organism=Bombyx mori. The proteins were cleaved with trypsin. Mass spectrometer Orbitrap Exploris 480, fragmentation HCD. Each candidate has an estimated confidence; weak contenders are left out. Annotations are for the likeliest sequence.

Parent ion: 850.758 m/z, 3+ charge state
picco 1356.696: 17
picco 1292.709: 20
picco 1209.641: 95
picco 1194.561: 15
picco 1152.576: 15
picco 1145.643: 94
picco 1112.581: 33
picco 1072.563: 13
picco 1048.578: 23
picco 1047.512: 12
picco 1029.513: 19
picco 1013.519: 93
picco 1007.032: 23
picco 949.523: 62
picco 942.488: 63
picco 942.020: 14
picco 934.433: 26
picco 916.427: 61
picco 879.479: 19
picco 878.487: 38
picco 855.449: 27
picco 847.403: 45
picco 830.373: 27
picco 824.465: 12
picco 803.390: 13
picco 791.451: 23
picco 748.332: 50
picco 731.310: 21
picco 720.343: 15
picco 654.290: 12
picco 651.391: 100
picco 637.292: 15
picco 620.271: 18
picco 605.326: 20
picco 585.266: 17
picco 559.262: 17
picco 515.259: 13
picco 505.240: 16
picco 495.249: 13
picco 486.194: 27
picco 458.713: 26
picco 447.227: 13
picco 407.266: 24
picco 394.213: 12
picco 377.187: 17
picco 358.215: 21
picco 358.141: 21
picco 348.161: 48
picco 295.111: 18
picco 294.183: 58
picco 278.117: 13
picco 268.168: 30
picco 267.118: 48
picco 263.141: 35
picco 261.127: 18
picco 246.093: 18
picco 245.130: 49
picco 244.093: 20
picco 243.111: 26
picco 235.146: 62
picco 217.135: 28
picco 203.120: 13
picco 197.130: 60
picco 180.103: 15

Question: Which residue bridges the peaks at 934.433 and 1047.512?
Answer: The observed gap, 113.079, agrees with the residue mass of leucine or isoleucine (L/I), 113.084.

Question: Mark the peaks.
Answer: y2 +FK 294.183 | y3 +I 407.266 | y5 +PF 651.391 | y7 +GM(ox) 855.449 | y8 +S 942.488 | y9 +A 1013.519 | y10 +V 1112.581 | y11 +P 1209.641 | y11^2 605.326 | y12 +F 1356.696 | b2 +VY 263.141 | b3 +N 377.187 | b4 +Q 505.240 | b5 +D 620.271 | b6 +Q 748.332 | b7 +V 847.403 | b8 +S 934.433 | b9 +I 1047.512 | b10 +M(ox) 1194.561 | y7-CH4SO 791.451 | y8-CH4SO 878.487 | y9-CH4SO 949.523 | y11-CH4SO 1145.643 | y12-CH4SO 1292.709 | b2-H2O 245.130 | b6-NH3 731.310 | b7-NH3 830.373 | b8-H2O 916.427 | b9-H2O 1029.513 | a2 235.146 | PV internal 197.130 | NQ internal 243.111 | QD internal 244.093 | IM(ox) internal 261.127 | M(ox)F-CO internal 267.118 | PVA internal 268.168 | YN internal 278.117 | M(ox)F internal 295.111 | SIM(ox) internal 348.161 | NQD internal 358.141 | PFI internal 358.215 | VSIM(ox) internal 447.227 | NQDQ internal 486.194 | PVASGM(ox) internal 559.262

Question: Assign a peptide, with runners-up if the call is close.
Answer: VYNQDQVSIM(ox)FPVASGM(ox)PFIFK, probability 0.99

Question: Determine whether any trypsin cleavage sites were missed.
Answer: Missed cleavages: none.

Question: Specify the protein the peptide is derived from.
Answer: Vitellogenin (VG, Q27309), residues 925 to 946; the same sequence is also encoded elsewhere (other genes: 1).

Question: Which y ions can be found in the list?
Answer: y2, y3, y5, y7, y8, y9, y10, y11 and y12.

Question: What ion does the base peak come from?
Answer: The identity of the m/z 651.391 peak is y5: the last 5 residues (PFIFK), charge 1+.